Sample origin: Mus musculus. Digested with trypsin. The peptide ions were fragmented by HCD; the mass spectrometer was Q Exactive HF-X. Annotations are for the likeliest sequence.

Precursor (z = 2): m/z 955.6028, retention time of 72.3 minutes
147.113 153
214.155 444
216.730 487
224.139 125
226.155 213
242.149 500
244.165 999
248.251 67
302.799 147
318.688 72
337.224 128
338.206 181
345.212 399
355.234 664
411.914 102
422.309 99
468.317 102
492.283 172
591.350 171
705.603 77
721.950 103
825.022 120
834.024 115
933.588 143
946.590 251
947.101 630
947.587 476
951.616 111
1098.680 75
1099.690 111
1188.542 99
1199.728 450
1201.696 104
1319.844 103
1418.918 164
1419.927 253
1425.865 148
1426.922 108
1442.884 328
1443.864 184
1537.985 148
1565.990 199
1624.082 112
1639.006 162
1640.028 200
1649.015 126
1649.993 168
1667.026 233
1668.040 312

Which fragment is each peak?
147.113 y1+; 214.155 a2+; 224.139 b2-H2O+; 226.155 y2-H2O+; 242.149 b2+; 244.165 y2+; 337.224 b3-H2O+; 338.206 b3-NH3+; 345.212 y3+; 355.234 b3+; 468.317 b4+; 492.283 y4+; 591.350 y5+; 721.950 y12++; 825.022 b14-H2O++; 834.024 b14++; 946.590 p-H2O++; 1319.844 b11+; 1418.918 b12+; 1419.927 b12+ M+1; 1425.865 y12-NH3+; 1442.884 y12+; 1565.990 b13+; 1649.015 b14-H2O+; 1667.026 b14+; 1668.040 b14+ M+1

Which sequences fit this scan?
  QILLPFRKPLIVFTPK 0.99

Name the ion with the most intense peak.
What appears at m/z 244.165 is y2+, namely the last 2 residues (PK), charge 1+.